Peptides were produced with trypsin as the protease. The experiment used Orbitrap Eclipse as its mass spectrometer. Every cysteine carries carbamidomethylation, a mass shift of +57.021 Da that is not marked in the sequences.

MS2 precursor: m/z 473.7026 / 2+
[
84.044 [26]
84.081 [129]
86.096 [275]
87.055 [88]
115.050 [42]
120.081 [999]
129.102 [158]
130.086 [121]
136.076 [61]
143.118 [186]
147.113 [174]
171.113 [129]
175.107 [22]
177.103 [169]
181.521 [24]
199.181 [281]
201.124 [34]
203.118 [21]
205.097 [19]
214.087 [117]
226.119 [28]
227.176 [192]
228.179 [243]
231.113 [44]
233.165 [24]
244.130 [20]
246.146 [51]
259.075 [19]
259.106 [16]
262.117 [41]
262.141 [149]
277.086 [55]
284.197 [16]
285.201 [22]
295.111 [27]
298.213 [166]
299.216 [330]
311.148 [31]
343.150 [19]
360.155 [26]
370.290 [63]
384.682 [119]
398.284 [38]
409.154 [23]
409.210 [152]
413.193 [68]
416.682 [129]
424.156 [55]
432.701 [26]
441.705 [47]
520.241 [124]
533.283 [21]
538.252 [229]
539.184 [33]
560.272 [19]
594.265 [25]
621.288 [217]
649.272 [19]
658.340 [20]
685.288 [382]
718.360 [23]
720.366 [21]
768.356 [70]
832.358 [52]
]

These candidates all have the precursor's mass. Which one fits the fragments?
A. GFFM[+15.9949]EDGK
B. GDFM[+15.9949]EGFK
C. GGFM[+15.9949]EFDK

GGFM[+15.9949]EFDK, choice C. Matches (b and y ions) = 2 for A, 1 for B and 11 for C.

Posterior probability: 99%
Fragment assignments:
m/z 84.044: imm(E-18)
m/z 84.081: imm(K-17)
m/z 87.055: a(2)
m/z 115.050: b(2)
m/z 120.081: imm(F)
m/z 129.102: y(1)-18
m/z 130.086: y(1)-17
m/z 147.113: y(1)
m/z 177.103: internal GF-28
m/z 205.097: internal GF
m/z 244.130: y(2)-18
m/z 259.075: internal M[+15.9949]E-18
m/z 262.117: b(3)
m/z 262.141: y(2)
m/z 277.086: internal M[+15.9949]E
m/z 295.111: internal FM[+15.9949]
m/z 311.148: y(5)-64^2+
m/z 343.150: y(5)^2+
m/z 384.682: y(6)-64^2+
m/z 409.154: b(4)
m/z 409.210: y(3)
m/z 416.682: y(6)^2+
m/z 424.156: internal FM[+15.9949]E
m/z 441.705: precursor-64^2+
m/z 520.241: y(4)-18
m/z 538.252: y(4)
m/z 539.184: internal M[+15.9949]EFD
m/z 621.288: y(5)-64
m/z 685.288: y(5)
m/z 768.356: y(6)-64
m/z 832.358: y(6)